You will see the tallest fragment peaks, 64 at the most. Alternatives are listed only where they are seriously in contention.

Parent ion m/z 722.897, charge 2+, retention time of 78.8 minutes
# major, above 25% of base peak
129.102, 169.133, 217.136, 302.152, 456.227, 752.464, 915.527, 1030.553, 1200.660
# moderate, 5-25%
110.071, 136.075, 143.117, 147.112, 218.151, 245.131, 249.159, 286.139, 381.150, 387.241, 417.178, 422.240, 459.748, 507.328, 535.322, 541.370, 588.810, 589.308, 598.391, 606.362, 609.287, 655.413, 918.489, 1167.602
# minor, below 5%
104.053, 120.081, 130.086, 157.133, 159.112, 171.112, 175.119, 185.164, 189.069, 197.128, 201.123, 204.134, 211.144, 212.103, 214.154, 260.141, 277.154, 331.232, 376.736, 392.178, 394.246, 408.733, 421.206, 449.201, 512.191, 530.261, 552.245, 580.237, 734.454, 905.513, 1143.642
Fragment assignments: 147.112 is y1; 218.151 is y2; 331.232 is y3; 541.370 is y5; 598.391 is y6; 655.413 is y7; 752.464 is y8; 376.736 is y8(2+); 915.527 is y9; 1030.553 is y10; 1143.642 is y11; 1200.660 is y12; 245.131 is b2; 302.152 is b3; 530.261 is b5; 129.102 is y1-H2O; 130.086 is y1-NH3; 201.123 is y2-NH3; 217.136 is a2; 143.117 is internal GL-CO; 171.112 is internal GL; 189.069 is internal MG; 211.144 is internal PL; 212.103 is internal PGG; 286.139 is internal GLD; 392.178 is internal LDY; 417.178 is internal MGLD; 422.240 is internal PGGPL; 449.201 is internal GLDY; 535.322 is internal PGGPLL; 104.053 is immonium M; 136.075 is immonium Y
Plausible peptides:
#1 LMGLDYPGGPLLAK: very strong, 99%
Modified residues: none
Formula: C67H109N15O18S
Monoisotopic mass: 1443.7796 Da
Cleavages seen: 11 of 13
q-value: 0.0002
From protein: tRNA N6-adenosine threonylcarbamoyltransferase (tsaD, A5F9E8)
Measured neutral mass: 1443.779 Da

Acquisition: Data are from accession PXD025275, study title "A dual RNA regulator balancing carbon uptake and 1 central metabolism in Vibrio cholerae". Sample species: Vibrio cholerae O1 biovar El Tor str. N16961. The proteins had been digested by trypsin. Measured on Q Exactive Plus (HCD).